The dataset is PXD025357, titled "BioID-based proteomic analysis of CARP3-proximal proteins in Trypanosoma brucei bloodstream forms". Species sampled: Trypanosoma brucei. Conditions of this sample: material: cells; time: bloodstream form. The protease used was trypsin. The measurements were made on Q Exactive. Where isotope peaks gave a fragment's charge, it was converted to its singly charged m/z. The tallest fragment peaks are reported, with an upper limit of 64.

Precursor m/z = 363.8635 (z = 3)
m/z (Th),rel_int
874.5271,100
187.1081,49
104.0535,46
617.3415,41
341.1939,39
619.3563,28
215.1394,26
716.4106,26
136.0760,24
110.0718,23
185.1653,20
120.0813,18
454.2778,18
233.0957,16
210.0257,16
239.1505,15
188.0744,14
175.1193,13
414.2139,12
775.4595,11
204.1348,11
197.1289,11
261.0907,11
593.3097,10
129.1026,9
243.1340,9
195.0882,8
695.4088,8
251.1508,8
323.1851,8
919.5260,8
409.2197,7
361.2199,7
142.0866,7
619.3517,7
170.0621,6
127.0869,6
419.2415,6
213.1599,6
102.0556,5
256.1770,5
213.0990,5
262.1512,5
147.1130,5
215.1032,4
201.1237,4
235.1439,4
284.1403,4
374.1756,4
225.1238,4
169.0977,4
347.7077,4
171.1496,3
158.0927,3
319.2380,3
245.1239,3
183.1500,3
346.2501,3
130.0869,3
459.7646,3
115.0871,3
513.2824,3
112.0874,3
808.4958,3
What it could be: {"MELVYLHGK": "firm"}
Elemental formula: C50H80N12O13S
Monoisotopic mass: 1088.5689 Da
Mass error: -0.2 ppm
Intensity explained: 44%
Bonds covered: 7 of 8
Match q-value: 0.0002
Protein's organism: Trypanosoma brucei
Neutral mass: 1088.569 Da
Order not fixed by the main ion series: M1-E2
Peak assignments:
| m/z | ion |
|---|---|
| 102.0556 | Imm-E |
| 104.0535 | Imm-M |
| 110.0718 | Imm-H |
| 129.1026 | y(1)-18 |
| 130.0869 | y(1)-17 |
| 136.0760 | Imm-Y |
| 147.1130 | y(1) |
| 187.1081 | y(2)-17 |
| 204.1348 | y(2) |
| 233.0957 | a(2) |
| 261.0907 | b(2) |
| 323.1851 | y(3)-18 |
| 341.1939 | y(3) |
| 374.1756 | b(3) |
| 414.2139 | internal YLH |
| 454.2778 | y(4) |
| 513.2824 | internal VYLH |
| 617.3415 | y(5) |
| 716.4106 | y(6) |